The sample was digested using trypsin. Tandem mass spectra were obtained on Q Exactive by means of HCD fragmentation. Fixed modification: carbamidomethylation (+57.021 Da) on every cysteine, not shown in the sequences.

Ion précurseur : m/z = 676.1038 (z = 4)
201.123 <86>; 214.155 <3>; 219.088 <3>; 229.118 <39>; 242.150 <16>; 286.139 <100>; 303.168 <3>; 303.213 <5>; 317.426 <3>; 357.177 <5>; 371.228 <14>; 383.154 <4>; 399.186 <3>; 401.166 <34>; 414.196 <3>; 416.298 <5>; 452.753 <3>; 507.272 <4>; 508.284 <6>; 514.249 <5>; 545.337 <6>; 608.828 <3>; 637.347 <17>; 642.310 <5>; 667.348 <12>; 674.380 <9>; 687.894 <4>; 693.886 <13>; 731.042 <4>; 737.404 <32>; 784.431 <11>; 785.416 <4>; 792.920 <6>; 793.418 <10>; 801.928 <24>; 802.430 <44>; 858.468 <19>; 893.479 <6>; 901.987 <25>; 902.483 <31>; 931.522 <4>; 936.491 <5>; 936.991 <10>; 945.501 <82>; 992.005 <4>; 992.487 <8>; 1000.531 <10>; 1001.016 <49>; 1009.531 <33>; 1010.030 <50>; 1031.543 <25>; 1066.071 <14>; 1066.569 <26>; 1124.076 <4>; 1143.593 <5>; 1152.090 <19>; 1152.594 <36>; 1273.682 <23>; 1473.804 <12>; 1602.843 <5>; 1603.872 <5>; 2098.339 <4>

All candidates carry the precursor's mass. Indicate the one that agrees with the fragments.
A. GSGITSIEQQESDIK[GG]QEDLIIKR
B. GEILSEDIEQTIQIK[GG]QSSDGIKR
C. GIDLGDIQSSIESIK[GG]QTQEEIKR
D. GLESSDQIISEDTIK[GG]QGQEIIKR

Answer: C
For the b and y ions, the match counts are 3 for A, 3 for B, 20 for C and 2 for D.

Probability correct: 0.99
Peaks accounted for: 201.123 internal SI; 214.155 internal IQ-CO; 229.118 internal ID; 242.150 internal IQ; 286.139 b3; 303.213 y2; 357.177 internal DIQ; 371.228 internal EIK; 401.166 internal DLGD; 414.196 internal GDIQ; 416.298 y3; 507.272 y8-H2O^2; 545.337 y4; 637.347 y9^2; 674.380 y5; 693.886 y10^2; 737.404 y11^2; 784.431 y6-H2O; 785.416 y6-NH3; 792.920 y12-H2O^2; 793.418 y12-NH3^2; 801.928 y12^2; 802.430 y6; 858.468 y13^2; 893.479 y14-NH3^2; 901.987 y14^2; 902.483 y14^2 M+1; 936.491 y15-H2O^2; 936.991 y15-NH3^2; 945.501 y15^2; 1000.531 y16-H2O^2; 1001.016 y16-NH3^2; 1009.531 y16^2; 1010.030 y16^2 M+1; 1031.543 y8; 1066.071 y17^2; 1066.569 y17^2 M+1; 1143.593 y19-NH3^2; 1152.090 y19^2; 1152.594 y19^2 M+1; 1273.682 y9; 1473.804 y11; 1602.843 y12